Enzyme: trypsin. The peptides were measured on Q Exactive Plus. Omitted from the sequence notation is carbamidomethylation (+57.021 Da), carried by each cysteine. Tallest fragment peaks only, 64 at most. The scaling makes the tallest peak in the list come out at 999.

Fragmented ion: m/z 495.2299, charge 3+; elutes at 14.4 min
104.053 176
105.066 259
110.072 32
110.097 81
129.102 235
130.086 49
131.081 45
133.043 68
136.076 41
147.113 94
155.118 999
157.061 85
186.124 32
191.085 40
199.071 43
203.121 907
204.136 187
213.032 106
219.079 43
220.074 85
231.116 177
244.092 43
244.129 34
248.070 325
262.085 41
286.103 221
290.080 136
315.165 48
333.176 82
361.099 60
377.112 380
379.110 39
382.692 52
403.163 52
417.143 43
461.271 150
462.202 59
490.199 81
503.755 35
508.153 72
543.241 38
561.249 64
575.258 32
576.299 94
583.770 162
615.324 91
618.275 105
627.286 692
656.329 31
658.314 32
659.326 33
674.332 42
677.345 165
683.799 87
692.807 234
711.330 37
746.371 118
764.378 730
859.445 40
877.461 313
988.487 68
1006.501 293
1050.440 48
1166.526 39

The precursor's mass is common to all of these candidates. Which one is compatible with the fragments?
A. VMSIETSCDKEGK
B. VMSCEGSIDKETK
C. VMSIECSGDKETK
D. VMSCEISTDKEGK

Chosen: D (VMSCEISTDKEGK).

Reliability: high
What each peak is: 203.121 [a2+] | 764.378 [y7+] | 627.286 [y11++] | 377.112 [int(SCE)] | 248.070 [int(SC)] | 877.461 [y8+] | 1006.501 [y9+] | 129.102 [y1-H2O+] | 692.807 [y12++] | 204.136 [y2+] | 231.116 [b2+] | 104.053 [M immonium] | 677.345 [y6+] | 583.770 [y10++] | 461.271 [y4+] | 290.080 [int(CE)] | 746.371 [y7-H2O+] | 618.275 [y11-H2O++] | 147.113 [y1+] | 576.299 [y5+] | 683.799 [y12-H2O++] | 220.074 [int(SC-CO)] | 333.176 [y3+] | 490.199 [int(SCEI)] | 508.153 [int(MSCE)] | 988.487 [y9-H2O+] | 133.043 [C(cam) immonium] | 361.099 [int(MSC-H2O)] | 382.692 [y7++] | 403.163 [int(CEI)] | 130.086 [y1-NH3+] | 315.165 [y3-H2O+] | 219.079 [int(MS)] | 262.085 [int(CE-CO)] | 191.085 [int(MS-CO)] | 859.445 [y8-H2O+] | 1166.526 [y10+] | 379.110 [int(MSC)] | 503.755 [y9++] | 244.129 [int(DK)] | 575.258 [y10-NH3++] | 186.124 [y2-H2O+]